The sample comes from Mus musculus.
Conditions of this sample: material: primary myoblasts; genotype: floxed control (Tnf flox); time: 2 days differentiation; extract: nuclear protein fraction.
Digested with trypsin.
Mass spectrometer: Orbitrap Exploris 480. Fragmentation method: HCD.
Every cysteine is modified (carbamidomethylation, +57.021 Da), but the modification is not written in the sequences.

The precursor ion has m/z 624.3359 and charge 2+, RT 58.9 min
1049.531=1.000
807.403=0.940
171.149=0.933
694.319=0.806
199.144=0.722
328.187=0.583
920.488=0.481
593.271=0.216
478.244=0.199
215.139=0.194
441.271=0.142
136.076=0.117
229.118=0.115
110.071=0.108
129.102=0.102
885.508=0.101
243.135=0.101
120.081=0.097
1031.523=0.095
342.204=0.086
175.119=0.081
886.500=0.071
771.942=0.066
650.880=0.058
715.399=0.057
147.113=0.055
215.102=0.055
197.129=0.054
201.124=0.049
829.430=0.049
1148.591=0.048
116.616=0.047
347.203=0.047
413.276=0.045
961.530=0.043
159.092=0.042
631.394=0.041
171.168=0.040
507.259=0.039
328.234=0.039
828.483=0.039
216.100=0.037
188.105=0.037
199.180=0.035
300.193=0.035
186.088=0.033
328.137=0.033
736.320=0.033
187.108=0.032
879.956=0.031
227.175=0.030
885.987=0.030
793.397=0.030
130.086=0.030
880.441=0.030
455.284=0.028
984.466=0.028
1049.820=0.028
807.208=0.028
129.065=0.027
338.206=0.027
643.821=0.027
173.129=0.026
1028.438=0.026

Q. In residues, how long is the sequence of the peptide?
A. 11 residues long.

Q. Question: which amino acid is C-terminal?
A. Residue: arginine (R).

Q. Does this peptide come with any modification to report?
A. No, none to report.

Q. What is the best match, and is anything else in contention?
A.
#1 VVEILTDMTAR	99%

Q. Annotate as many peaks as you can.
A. 171.15 (a2), 175.12 (y1), 197.13 (internal LT-H2O), 199.14 (b2), 199.18 (internal IL-CO), 201.12 (internal VE-CO), 215.14 (internal LT), 227.18 (internal IL), 229.12 (internal VE), 243.14 (internal EI), 300.19 (a3), 328.19 (b3), 342.20 (internal VEI), 347.20 (y3), 413.28 (a4), 441.27 (b4), 455.28 (internal VEIL), 478.24 (y4), 593.27 (y5), 694.32 (y6), 807.40 (y7), 920.49 (y8), 1031.52 (y9-H2O), 1049.53 (y9), 1148.59 (y10)

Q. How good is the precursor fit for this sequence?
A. Error -1.5 ppm vs. calculated m/z 624.3368.

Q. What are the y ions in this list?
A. y1, y3, y4, y5, y6, y7, y8, y9 and y10.